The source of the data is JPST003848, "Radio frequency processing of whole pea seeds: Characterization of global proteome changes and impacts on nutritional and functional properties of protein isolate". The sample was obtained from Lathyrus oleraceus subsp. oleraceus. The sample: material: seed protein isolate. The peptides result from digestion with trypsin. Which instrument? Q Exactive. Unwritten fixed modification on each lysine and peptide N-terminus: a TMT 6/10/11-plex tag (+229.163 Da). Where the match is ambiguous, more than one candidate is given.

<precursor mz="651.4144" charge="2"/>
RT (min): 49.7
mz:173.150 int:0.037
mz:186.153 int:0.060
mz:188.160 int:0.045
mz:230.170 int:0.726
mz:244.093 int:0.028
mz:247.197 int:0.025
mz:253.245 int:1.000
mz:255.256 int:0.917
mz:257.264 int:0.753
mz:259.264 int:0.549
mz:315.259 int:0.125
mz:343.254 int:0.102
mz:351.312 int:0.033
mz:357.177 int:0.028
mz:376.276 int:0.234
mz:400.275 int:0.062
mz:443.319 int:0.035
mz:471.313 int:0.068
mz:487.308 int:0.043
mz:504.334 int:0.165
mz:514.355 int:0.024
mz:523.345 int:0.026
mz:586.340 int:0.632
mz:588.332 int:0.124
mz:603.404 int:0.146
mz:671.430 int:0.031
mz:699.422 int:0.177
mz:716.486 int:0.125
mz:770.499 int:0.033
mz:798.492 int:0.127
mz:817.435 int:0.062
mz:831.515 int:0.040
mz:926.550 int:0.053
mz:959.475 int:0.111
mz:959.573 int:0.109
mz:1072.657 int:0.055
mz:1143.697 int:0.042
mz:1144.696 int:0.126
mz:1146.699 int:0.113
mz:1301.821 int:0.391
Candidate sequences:
1) LGADIVQK (0.99)
Modifications: only the fixed ones
Elemental formula: C53[13C]8H106N12[15N]2O16
Theoretical neutral mass: 1300.8120 Da
Error: +1.7 ppm
Precursor neutral mass: 1300.814 Da
Order taken from the database: none
Peak assignments: {"230.170": "intact tag", "244.093": "internal-GAD", "315.259": "a1", "343.254": "b1", "357.177": "internal-GADI", "376.276": "y1", "400.275": "b2", "443.319": "a3", "471.313": "b3", "487.308": "y2-NH3", "504.334": "y2", "586.340": "b4", "603.404": "y3", "671.430": "a5", "699.422": "b5", "716.486": "y4", "770.499": "a6", "798.492": "b6", "831.515": "y5", "926.550": "b7", "959.573": "y7", "1301.821": "parent"}